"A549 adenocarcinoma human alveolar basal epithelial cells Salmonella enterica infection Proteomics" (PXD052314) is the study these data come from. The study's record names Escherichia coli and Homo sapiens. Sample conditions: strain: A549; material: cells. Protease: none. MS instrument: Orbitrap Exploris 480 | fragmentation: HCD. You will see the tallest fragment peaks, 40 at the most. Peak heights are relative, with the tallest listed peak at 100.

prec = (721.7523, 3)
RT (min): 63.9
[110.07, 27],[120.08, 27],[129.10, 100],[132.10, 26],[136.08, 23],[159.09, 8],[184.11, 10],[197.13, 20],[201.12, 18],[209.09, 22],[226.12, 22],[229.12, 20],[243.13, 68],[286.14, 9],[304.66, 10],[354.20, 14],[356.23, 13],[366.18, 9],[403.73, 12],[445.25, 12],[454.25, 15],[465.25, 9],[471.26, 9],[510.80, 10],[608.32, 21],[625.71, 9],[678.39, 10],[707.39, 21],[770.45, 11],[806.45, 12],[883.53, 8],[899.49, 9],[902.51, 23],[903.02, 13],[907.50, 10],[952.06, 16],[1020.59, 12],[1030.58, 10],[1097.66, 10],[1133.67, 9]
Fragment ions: 110.07 imm. H; 132.10 y1; 201.12 int(VT); 226.12 b2-17; 229.12 int(LD); 243.13 y2-18; 304.66 b5^2+; 354.20 b6^2+; 356.23 b3; 366.18 int(LDH); 403.73 b7^2+; 445.25 b8-18^2+; 454.25 b8^2+; 465.25 int(LDHV); 471.26 b4; 510.80 b9^2+; 608.32 b5; 707.39 b6; 806.45 b7; 907.50 b8; 952.06 b17^2+; 1020.59 b9; 1030.58 y9; 1133.67 b10
Hits:
- NKLDHVVTIIKGKVEEVEL: 98%
PTMs: none | Formula: C97H167N25O30 | Calculated monoisotopic mass: 2162.2311 Da | Matched intensity: 56% | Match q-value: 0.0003 | Protein's organism: Homo sapiens | Measured neutral mass: 2162.235 Da | Order taken from the database: N1-L3, K11-V17